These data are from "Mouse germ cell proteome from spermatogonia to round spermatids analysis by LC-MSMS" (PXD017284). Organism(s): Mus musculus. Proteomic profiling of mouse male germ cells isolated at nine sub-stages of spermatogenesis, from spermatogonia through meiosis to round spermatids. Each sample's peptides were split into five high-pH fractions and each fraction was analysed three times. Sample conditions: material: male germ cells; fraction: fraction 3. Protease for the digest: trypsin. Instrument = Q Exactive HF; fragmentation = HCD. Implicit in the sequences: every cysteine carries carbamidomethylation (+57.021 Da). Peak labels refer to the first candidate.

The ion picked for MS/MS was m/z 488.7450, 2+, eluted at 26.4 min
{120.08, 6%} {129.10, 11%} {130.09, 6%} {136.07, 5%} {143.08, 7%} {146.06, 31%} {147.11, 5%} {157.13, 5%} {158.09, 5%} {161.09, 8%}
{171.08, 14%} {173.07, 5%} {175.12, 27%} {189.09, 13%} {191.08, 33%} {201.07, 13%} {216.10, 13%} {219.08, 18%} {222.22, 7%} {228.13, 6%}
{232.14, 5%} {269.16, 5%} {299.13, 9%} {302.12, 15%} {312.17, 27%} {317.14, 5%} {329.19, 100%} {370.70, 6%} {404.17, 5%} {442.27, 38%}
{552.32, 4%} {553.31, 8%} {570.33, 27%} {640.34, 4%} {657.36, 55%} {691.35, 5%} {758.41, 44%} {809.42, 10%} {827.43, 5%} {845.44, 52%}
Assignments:
175.12 → y1
232.14 → y2
329.19 → y3
442.27 → y4
570.33 → y5
657.36 → y6
758.41 → y7
845.44 → y8
219.08 → b2
158.09 → y1-NH3
312.17 → y3-NH3
553.31 → y5-NH3
640.34 → y6-NH3
370.70 → y7-H2O++
827.43 → y8-H2O
201.07 → b2-H2O
302.12 → b3-H2O
191.08 → a2
161.09 → int(ST-CO)
171.08 → int(ST-H2O)
189.09 → int(ST)
216.10 → int(SQ)
299.13 → int(TSQ-H2O)
317.14 → int(TSQ)
404.17 → int(STSQ)
Hits:
1. MSTSQIPGR: 99%
Modifications: none; Molecular formula: C39H69N13O14S; Share of listed intensity explained: 82%; Organism: Mus musculus; Observed mass: 975.475 Da; Residues the ladder does not order: none